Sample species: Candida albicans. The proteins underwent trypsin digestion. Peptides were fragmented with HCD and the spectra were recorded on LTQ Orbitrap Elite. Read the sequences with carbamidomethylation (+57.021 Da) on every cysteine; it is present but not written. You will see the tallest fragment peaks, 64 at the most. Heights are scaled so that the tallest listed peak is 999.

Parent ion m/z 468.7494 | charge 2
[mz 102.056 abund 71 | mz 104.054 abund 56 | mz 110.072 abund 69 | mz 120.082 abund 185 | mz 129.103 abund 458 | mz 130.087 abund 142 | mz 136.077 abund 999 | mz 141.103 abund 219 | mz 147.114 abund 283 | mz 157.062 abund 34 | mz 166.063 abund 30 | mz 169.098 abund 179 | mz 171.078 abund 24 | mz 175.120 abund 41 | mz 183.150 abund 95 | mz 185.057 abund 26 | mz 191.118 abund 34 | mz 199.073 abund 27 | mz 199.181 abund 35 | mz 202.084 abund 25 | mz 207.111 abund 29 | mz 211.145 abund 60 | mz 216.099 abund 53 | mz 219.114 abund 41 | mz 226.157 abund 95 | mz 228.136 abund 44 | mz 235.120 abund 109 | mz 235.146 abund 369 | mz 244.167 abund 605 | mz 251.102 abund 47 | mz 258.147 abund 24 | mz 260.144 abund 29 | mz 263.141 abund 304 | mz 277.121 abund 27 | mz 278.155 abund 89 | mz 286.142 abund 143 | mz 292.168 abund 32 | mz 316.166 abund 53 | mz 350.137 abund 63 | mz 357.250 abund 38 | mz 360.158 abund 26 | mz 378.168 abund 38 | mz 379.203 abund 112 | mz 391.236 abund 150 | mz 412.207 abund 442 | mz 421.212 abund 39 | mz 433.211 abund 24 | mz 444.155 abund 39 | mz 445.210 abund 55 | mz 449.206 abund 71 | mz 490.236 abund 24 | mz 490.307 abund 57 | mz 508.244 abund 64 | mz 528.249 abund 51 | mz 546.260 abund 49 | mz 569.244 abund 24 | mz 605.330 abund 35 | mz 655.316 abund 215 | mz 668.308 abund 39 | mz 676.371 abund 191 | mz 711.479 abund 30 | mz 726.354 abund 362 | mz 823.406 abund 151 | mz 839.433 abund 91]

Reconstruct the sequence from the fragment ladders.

The precursor ion at m/z 468.7494 carries charge 2+, so its neutral mass is 935.484 Da.

y ions read from the C-terminal end; the starting point is water plus a proton (19.018):
y1 147.114: +128.096 = K
y2 278.155: +131.041 = M
y3 379.203: +101.048 = T
y4 508.244: +129.041 = E
y5 655.316: +147.072 = F
y6 726.354: +71.038 = A
y7 823.406: +97.052 = P
Remaining mass between the last y ion and MH+: 113.09 = L/I

LPAFETMK matches; calculated mass 935.479 Da. Note that the steps do not separate L from I.

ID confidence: near certain, 99%
Peak labels: y1-18 (129.103), y7^2+ (412.207), y6 (726.354), y1 (147.114), y5 (655.316), imm(F) (120.082), y7 (823.406), y1-17 (130.087), y3 (379.203), a2 (183.150), y2 (278.155), imm(E) (102.056), internal-AFET (449.206), y4 (508.244), b2 (211.145), imm(M) (104.054), internal-PAFE (445.210), internal-PAF (316.166), internal-PAFET (546.260), internal-FET (378.168), y2-18 (260.144), internal-FET-18 (360.158), y4-18 (490.236)